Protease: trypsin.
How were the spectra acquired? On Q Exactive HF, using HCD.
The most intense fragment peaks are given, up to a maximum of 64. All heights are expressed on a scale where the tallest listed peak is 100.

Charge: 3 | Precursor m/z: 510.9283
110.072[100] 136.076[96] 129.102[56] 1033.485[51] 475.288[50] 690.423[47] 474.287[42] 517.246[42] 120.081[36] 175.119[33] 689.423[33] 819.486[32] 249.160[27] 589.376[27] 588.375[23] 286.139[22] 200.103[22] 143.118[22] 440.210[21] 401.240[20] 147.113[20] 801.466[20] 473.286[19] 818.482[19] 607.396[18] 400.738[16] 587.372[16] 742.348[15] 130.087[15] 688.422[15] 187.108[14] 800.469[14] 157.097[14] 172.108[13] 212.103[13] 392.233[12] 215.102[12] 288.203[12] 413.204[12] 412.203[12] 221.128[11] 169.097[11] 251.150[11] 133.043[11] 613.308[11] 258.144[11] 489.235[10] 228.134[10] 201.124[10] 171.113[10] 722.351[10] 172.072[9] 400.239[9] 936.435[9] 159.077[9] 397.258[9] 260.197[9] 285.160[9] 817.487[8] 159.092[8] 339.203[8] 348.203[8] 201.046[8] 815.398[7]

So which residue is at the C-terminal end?
Arginine, i.e. R.

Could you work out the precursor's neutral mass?
First m/z − 1.00728, then × 3: 1529.763 Da.

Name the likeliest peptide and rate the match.
VDGLIPGHEYQFR
Confidence: almost certain
Other contenders: -

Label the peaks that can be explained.
m/z 175.119: y1
m/z 613.308: y4
m/z 742.348: y5
m/z 440.210: y6++
m/z 936.435: y7
m/z 1033.485: y8
m/z 517.246: y8++
m/z 215.102: b2
m/z 187.108: a2
m/z 286.139: internal DGL
m/z 110.072: immonium H
m/z 120.081: immonium F
m/z 136.076: immonium Y

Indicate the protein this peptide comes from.
non-specific serine/threonine protein kinase (GEV33_009698, A0A8J6LAL0), residues 4467 to 4479.